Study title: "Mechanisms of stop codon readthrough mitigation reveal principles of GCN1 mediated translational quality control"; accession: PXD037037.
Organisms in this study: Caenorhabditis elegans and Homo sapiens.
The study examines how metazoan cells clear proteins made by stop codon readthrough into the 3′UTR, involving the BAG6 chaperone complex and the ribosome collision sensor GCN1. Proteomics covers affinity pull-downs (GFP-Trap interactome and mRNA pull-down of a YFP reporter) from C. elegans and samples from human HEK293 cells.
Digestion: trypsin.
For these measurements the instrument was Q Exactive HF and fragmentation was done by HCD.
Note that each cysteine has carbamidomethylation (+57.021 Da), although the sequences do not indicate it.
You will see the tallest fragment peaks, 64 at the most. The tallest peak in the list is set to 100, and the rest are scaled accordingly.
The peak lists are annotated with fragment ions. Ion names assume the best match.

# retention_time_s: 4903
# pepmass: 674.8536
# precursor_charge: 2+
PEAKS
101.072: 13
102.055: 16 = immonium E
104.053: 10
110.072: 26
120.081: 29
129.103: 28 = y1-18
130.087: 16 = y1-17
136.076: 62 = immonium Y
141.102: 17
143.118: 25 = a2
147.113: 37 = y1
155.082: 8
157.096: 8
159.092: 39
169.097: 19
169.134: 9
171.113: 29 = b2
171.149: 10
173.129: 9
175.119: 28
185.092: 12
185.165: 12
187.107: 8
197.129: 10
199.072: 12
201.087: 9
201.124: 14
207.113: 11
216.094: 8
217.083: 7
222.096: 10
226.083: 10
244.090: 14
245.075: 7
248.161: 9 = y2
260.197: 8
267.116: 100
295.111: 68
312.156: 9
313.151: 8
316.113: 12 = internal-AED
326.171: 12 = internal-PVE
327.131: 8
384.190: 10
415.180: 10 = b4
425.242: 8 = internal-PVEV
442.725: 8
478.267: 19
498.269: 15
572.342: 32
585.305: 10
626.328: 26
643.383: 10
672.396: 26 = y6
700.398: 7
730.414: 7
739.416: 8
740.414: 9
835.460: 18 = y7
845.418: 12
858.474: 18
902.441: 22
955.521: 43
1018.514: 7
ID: VAEDVYPVEVTK
Estimated confidence: 0.99
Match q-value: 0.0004
Species: Caenorhabditis elegans